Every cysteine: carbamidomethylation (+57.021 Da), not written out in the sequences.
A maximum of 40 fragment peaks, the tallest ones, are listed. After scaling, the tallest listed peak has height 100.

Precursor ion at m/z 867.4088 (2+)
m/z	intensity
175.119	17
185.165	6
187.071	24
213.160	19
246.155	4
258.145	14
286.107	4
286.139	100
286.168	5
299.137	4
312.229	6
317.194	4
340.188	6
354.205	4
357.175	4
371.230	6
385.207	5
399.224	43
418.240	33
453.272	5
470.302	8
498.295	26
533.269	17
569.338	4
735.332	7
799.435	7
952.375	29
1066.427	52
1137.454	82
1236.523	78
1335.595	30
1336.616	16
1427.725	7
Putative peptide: GEVLVVANGCSDDTAAR
Confidence in the match: high, 99%
Runners-up: none close
Modifications: only the fixed ones; Elemental formula: C69H116N22O28S; Calculated mass: 1732.8050 Da; Intensity explained: 88%; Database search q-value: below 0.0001; Protein: Glycosyl transferase, group 2 family protein (SPO0843, Q5LV59); Protein's organism: Ruegeria pomeroyi; Observed mass: 1732.803 Da
Assigned peaks:
- b3, 286.14
- y11, 1137.45
- y12, 1236.52
- y10, 1066.43
- b4, 399.22
- y4, 418.24
- y13, 1335.60
- y9, 952.38
- b5, 498.30
- b2, 187.07
- internal VL, 213.16
- y5, 533.27
- y1, 175.12
- a3, 258.15
- y7, 735.33
- internal VL-CO, 185.17
- internal VLV, 312.23
- a4, 371.23
- y2, 246.16
- y3, 317.19

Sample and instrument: The study's record names Alteromonas macleodii and Ruegeria pomeroyi DSS-3. The sample: strain: DSS-3; material: cells; medium: acetate. The digest was prepared with trypsin. Mass spectrometer used: Orbitrap Fusion.